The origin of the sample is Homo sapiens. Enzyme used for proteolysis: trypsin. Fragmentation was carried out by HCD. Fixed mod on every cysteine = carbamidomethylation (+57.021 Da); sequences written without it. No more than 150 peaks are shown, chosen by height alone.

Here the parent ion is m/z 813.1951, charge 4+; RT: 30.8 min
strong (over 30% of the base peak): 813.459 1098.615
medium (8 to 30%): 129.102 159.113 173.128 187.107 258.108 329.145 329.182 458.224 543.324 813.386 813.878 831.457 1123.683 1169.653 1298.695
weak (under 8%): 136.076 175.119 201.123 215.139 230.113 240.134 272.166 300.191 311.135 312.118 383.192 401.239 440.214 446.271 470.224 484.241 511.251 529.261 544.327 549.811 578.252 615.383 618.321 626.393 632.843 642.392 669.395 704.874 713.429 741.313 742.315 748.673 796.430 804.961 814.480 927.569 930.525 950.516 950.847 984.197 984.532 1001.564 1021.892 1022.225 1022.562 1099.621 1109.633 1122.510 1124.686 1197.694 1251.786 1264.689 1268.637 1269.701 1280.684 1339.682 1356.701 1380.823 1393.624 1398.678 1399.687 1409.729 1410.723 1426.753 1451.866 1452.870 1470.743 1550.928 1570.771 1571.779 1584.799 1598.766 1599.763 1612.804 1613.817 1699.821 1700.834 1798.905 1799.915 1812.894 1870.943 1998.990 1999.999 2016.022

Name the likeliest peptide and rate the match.
#1 SVLTPLRGDVASCNTQVAEKPVLTAVPGITR - confident

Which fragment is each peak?
543.324 [y5], 159.113 [a2], 1123.683 [y11], 187.107 [b2], 329.182 [TQV internal], 1124.686 [y11 isotope], 984.532 [y28+++ isotope], 1022.225 [y29+++ isotope], 272.166 [y5++], 175.119 [y1], 1021.892 [y29+++], 1022.562 [y29+++ 2nd isotope], 544.327 [y5 isotope], 950.847 [y27+++ isotope], 300.191 [b3], 713.429 [y7], 984.197 [y28+++], 1109.633 [b11], 950.516 [y27+++], 642.392 [y6], 927.569 [y9], 401.239 [b4], 626.393 [y12++], 1251.786 [y12], 446.271 [y4], 1451.866 [y14], 1356.701 [b13], 1470.743 [b14], 1380.823 [y13], 1452.870 [y14 isotope], 1798.905 [b17], 1571.779 [b15], 1550.928 [y15], 1998.990 [b19], 1799.915 [b17 isotope], 1999.999 [b19 isotope]